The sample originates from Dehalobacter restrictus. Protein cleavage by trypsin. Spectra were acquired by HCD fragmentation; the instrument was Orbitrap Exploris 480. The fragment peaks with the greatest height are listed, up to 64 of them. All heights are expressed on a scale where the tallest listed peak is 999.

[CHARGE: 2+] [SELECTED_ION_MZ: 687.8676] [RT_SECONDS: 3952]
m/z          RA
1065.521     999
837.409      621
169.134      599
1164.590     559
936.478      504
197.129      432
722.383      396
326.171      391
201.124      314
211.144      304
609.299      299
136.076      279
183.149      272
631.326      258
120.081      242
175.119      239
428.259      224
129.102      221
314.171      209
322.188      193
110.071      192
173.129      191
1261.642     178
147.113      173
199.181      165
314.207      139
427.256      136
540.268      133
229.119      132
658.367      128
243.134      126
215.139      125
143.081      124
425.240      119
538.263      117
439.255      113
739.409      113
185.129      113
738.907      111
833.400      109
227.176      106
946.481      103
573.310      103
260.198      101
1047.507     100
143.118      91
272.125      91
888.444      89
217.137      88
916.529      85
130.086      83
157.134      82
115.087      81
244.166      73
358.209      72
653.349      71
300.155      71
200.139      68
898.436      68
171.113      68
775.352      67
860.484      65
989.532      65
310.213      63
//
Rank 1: LPVEVDIASEFR, 0.85; else IPVEVDIASEFR, 0.15
Theoretical neutral mass: 1373.7191 Da
Bond coverage: 10 of 11
Ions assigned (best match): 1065.52 (y9) | 837.41 (y7) | 169.13 (internal-PV-CO) | 1164.59 (y10) | 936.48 (y8) | 197.13 (internal-PV) | 722.38 (y6) | 326.17 (internal-PVE) | 201.12 (internal-VE-CO) | 211.14 (b2) | 609.30 (y5) | 183.15 (a2) | 631.33 (y11^2+) | 120.08 (imm F) | 175.12 (y1) | 322.19 (y2) | 1261.64 (y11) | 540.27 (internal-PVEVD) | 229.12 (internal-VE) | 425.24 (internal-PVEV) | 538.26 (y4) | 439.26 (b4) | 185.13 (internal-IA) | 1047.51 (y9-H2O) | 157.13 (internal-IA-CO) | 653.35 (b6) | 300.16 (internal-DIA) | 310.21 (b3)